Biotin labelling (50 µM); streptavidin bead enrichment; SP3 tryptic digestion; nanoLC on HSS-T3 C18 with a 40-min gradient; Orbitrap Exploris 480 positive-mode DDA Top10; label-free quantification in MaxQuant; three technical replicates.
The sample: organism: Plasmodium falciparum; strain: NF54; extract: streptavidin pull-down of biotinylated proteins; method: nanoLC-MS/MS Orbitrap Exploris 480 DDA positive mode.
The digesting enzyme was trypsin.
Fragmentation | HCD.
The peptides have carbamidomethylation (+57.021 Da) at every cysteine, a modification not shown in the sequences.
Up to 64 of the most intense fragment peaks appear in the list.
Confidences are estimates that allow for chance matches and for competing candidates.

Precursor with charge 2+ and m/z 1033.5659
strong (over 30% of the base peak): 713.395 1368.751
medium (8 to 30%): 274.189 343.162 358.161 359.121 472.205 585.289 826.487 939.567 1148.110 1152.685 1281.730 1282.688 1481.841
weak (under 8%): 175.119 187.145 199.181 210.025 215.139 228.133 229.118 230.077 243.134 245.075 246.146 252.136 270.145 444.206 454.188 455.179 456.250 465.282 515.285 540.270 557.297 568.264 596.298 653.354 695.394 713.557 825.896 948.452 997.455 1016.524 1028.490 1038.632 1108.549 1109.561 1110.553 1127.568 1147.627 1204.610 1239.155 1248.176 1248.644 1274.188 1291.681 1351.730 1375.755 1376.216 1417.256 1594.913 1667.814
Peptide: INDELISENVLIPLNDVR
Reliability: confident
Also possible: none in contention
Modifications: none
Elemental formula: C90H152N24O31
Calculated monoisotopic mass: 2065.1055 Da
Precursor error: +5.7 ppm
Bonds covered: 13 of 17
Order not fixed by the main ion series: I1-N2, P13-D16
Fragment assignments: 713.395 y6, 1368.751 y12, 472.205 b4, 939.567 y8, 826.487 y7, 274.189 y2, 1481.841 y13, 1152.685 y10, 585.289 b5, 1281.730 y11, 343.162 b3, 359.121 int NDE, 358.161 int DEL, 215.139 int EL-CO, 1038.632 y9, 1127.568 b10, 175.119 y1, 557.297 a5, 228.133 b2, 230.077 int ND, 1594.913 y14, 454.188 b4-H2O, 1351.730 y12-NH3, 1109.561 b10-H2O, 568.264 b5-NH3, 243.134 int EL, 456.250 int ENVL, 695.394 y6-H2O, 455.179 b4-NH3, 1028.490 b9